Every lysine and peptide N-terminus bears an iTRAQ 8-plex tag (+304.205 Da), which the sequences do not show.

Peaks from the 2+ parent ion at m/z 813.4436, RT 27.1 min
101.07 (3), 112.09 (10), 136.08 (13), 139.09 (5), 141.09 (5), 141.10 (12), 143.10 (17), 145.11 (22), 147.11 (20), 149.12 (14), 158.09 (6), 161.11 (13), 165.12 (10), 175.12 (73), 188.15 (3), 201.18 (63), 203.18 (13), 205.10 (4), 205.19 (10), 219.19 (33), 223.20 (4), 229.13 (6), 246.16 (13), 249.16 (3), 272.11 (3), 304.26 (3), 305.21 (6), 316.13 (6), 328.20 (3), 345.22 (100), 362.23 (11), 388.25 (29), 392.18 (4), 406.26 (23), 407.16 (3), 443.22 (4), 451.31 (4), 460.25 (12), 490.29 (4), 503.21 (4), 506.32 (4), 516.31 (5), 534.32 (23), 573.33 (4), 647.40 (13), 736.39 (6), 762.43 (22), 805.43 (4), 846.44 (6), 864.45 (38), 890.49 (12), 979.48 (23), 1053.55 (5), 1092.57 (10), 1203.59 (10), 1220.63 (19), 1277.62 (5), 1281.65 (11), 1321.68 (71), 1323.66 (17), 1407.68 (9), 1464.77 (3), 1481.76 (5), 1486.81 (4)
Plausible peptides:
1) TQIDQYIDVAR - 0.99
Precursor mass error: -0.1 ppm; Intensity explained: 53%; Protein match: Reticulon (A0A3Q1F034); Residues: 907-917; Organism: Acanthochromis polyacanthus; Observed mass: 1624.873 Da
Peak annotations:
101.07  Q immonium
112.09  R-NH3 immonium
136.08  Y immonium
158.09  y1-NH3
175.12  y1
229.13  y2-NH3
246.16  y2
305.21  intact tag
328.20  y3-NH3
345.22  y3
392.18  internal YID
406.26  b1
407.16  internal DQY
443.22  y4-NH3
460.25  y4
506.32  a2
516.31  b2-H2O
534.32  b2
573.33  y5
647.40  b3
736.39  y6
762.43  b4
846.44  y7-H2O
864.45  y7
890.49  b5
979.48  y8
1053.55  b6
1092.57  y9
1203.59  y10-NH3
1220.63  y10
1281.65  b8

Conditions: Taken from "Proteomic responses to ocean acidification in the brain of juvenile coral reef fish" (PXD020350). Species: Acanthochromis polyacanthus. Conditions of this sample: material: whole brain; time: juvenile, 5 weeks old; extract: protein, tryptic peptides, SCX fractionated; mixed channels: control and elevated CO2 (short-term, long-term, inter-generational) for sensitive and tolerant parental phenotypes. Peptides were produced with trypsin as the protease. The spectra were recorded on Q Exactive HF.